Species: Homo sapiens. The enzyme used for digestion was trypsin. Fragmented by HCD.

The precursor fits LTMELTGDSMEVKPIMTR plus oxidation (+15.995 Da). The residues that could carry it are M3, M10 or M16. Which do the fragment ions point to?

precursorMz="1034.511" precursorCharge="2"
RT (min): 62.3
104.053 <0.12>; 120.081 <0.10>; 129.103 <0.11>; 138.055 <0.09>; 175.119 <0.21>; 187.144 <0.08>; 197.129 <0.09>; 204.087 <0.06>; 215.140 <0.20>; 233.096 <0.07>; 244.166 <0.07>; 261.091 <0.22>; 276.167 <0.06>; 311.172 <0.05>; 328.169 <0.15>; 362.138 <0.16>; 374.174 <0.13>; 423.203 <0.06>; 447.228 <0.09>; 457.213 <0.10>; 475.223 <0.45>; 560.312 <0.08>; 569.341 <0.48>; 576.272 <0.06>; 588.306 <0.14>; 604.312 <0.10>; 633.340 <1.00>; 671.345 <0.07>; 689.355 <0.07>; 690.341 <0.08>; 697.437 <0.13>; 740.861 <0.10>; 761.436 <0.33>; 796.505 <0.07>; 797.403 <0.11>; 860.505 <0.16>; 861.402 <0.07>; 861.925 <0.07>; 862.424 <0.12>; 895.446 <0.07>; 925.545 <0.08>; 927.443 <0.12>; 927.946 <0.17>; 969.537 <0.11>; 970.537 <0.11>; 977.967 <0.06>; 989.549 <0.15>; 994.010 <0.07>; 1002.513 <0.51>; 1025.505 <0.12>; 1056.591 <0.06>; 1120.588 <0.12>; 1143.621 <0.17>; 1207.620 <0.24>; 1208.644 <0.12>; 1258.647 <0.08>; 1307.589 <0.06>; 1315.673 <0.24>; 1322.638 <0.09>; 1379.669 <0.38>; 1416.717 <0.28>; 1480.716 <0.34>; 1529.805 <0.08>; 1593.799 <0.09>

A fit to y(5) at 633.340, y(6) at 761.436 and y(7) at 860.505 is obtained with M16 and not with M10. It is M16, and not M3, that fits b(4) at 475.223, y(5) at 633.340 and y(12) at 1379.669. The site is M16, that is, LTMELTGDSMEVKPIM[Oxidation]TR.

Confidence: 0.99
Assigned peaks:
- y(5), 633.34
- prec-CH4SO++, 1002.51
- y(5)-CH4SO, 569.34
- b(4), 475.22
- y(12), 1379.67
- y(13), 1480.72
- y(6), 761.44
- y(13)-CH4SO, 1416.72
- y(12)-CH4SO, 1315.67
- y(10), 1207.62
- ME internal, 261.09
- y(1), 175.12
- b(2), 215.14
- y(10)-CH4SO, 1143.62
- y(16)++ M+1, 927.95
- TME internal, 362.14
- y(7), 860.51
- b(3)-H2O, 328.17
- y(8), 989.55
- b(5), 588.31
- MEL internal, 374.17
- y(6)-CH4SO, 697.44
- prec-H2O++, 1025.51
- y(15)++ M+1, 862.42
- immonium M, 104.05
- y(9), 1120.59
- y(16)++, 927.44
- y(14)++, 797.40
- y(13)++, 740.86
- y(10)++, 604.31
- b(4)-H2O, 457.21
- y(14), 1593.80
- a(4), 447.23
- y(11), 1322.64
- b(2)-H2O, 197.13
- a(2), 187.14
- y(14)-CH4SO, 1529.81
- a(5), 560.31
- y(8)-CH4SO, 925.55
- y(12)++, 690.34
- y(11)-CH4SO, 1258.65
- b(8), 861.40
- y(16)-CH4SO++, 895.45
- y(15)++, 861.93
- TM internal, 233.10
- b(6)-H2O, 671.35
- b(6), 689.36
- y(7)-CH4SO, 796.51
- y(17)++, 977.97
- y(9)-CH4SO, 1056.59
- b(12), 1307.59
- y(2), 276.17
- y(3), 423.20